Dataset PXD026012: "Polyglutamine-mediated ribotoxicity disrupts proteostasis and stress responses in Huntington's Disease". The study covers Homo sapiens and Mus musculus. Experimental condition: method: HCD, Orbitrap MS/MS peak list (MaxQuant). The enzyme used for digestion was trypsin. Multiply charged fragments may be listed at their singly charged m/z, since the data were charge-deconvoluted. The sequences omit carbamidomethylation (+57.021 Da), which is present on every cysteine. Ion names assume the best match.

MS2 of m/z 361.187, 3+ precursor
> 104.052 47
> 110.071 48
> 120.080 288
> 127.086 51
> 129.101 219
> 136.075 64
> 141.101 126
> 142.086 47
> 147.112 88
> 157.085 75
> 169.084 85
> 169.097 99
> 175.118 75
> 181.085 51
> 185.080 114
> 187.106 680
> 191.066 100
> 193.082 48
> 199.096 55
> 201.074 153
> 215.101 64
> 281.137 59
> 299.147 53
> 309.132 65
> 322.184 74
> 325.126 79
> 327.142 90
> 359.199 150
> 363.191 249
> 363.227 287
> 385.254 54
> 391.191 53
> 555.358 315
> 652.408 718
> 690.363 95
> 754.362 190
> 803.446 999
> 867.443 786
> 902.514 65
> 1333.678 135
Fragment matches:
ion	m/z
y(1)+ +R	175.118
y(2)+ +F	322.184
y(5)+ +M[+15.9949]RE	754.362
y(6)+ +I	867.443
b(2)+ +DV	215.101
y(5)-CH4SO+	690.363
y(6)-CH4SO+	803.446
y(7)-CH4SO+	902.514
a(2)+	187.106
M immonium	104.052
F immonium	120.080
Proposed sequence: DVIM[+15.9949]REFR - probable
Modified residues: oxidation on M4 | Calculated mass: 1080.5386 Da | Share of listed intensity explained: 47% | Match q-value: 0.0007